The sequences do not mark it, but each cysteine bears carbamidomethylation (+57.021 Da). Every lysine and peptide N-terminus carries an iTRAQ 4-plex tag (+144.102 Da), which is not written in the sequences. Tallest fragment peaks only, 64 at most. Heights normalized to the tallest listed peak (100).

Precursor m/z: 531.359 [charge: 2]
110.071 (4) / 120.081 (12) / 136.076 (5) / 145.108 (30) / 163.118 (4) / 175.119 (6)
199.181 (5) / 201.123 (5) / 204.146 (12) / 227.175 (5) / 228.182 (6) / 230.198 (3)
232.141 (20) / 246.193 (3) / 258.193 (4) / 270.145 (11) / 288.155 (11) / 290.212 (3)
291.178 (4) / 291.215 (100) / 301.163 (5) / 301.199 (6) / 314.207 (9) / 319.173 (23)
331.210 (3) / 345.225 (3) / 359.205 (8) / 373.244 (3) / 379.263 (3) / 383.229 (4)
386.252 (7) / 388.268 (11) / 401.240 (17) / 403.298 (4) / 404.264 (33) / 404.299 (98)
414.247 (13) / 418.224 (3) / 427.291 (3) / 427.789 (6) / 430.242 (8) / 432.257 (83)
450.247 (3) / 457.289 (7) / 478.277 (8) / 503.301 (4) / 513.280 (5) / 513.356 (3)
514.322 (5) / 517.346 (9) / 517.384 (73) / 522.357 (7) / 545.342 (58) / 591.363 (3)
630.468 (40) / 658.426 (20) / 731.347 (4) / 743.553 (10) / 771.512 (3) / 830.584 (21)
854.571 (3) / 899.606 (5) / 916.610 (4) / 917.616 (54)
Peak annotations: 145.108 is cleaved tag; 199.181 is internal LI-CO; 201.123 is internal SL; 204.146 is a1; 227.175 is internal LI; 232.141 is b1; 291.178 is a2; 291.215 is y1; 301.163 is b2-H2O; 314.207 is internal SLI; 319.173 is b2; 404.264 is a3; 404.299 is y2; 414.247 is b3-H2O; 427.291 is internal SLII; 432.257 is b3; 517.346 is a4; 517.384 is y3; 522.357 is precursor-H2O++; 545.342 is b4; 630.468 is y4; 658.426 is b5; 743.553 is y5; 771.512 is b6; 830.584 is y6
Suggested sequence: SSLIILK
Confidence: 90%
Modifications: only the fixed ones | Molecular formula: C44[13C]6H92N10[15N]2O12 | Cleavages seen: 6 of 6 | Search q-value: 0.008 | Measured neutral mass: 1060.703 Da

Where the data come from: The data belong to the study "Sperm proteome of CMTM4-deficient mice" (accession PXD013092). The material is from Mus musculus. The sample: material: sperm; itraq mix: Cmtm4 knockout and wild type. Digested with trypsin. Which instrument? Q Exactive.